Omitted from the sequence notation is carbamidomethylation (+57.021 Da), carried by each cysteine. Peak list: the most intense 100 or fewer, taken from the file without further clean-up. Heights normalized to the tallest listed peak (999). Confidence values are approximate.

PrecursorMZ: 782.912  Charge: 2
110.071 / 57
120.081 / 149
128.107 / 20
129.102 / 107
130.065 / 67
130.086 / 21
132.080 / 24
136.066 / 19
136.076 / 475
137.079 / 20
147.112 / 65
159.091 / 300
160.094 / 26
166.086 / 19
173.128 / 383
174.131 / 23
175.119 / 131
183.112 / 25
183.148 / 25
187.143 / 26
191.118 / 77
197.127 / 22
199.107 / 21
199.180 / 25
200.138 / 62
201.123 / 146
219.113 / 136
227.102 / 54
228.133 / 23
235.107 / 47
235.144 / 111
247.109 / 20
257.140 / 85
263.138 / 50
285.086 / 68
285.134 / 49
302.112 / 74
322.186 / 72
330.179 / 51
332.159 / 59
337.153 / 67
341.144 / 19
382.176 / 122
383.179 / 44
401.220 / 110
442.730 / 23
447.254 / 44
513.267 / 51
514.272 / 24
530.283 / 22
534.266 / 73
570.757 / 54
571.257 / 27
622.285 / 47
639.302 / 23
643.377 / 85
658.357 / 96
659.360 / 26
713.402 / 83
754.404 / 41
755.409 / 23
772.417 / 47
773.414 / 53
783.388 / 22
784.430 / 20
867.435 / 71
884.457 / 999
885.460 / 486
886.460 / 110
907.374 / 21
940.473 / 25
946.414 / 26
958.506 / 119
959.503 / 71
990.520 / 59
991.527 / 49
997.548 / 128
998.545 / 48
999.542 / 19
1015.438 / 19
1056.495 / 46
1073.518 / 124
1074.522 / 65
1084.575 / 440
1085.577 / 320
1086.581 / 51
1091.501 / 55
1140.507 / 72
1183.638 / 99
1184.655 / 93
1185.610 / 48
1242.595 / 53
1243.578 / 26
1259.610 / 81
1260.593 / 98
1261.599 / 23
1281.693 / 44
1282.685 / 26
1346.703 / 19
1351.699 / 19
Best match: FAYVSLPENNAIAR (very high)
Elemental formula: C71H109N19O21 | Calculated monoisotopic mass: 1563.8045 Da | Matched intensity: 58% | Cleavages seen: 7 of 13 | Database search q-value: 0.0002 | Residues the ladder does not order: F1-A2, P7-E8, N9-A13
Explained peaks: [(120.08, "imm. F"), (136.08, "imm. Y"), (137.08, "imm. Y 13C"), (173.13, "int SL-CO"), (174.13, "int SL-CO 13C"), (175.12, "y(1)"), (183.11, "int SL-H2O"), (191.12, "a(2)"), (199.11, "int PE-CO"), (201.12, "int SL"), (219.11, "b(2)"), (227.10, "int PE"), (235.11, "int AY"), (235.14, "int YV-CO"), (263.14, "int YV"), (341.14, "int PEN"), (382.18, "b(3)"), (383.18, "b(3) 13C"), (442.73, "y(8)²⁺"), (658.36, "y(6)"), (659.36, "y(6) 13C"), (867.44, "y(8)-NH3"), (884.46, "y(8)"), (885.46, "y(8) 13C"), (886.46, "y(8) 13C2"), (997.55, "y(9)"), (998.55, "y(9) 13C"), (999.54, "y(9) 13C2"), (1084.58, "y(10)"), (1085.58, "y(10) 13C"), (1086.58, "y(10) 13C2"), (1183.64, "y(11)"), (1346.70, "y(12)")]

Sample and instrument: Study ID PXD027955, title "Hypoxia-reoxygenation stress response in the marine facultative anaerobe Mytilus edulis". The sample originates from Mytilus edulis. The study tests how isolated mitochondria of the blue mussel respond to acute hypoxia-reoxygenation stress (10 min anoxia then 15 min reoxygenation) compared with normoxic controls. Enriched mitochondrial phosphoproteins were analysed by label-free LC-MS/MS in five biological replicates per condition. The digest was prepared with trypsin. For these measurements the instrument was Q Exactive.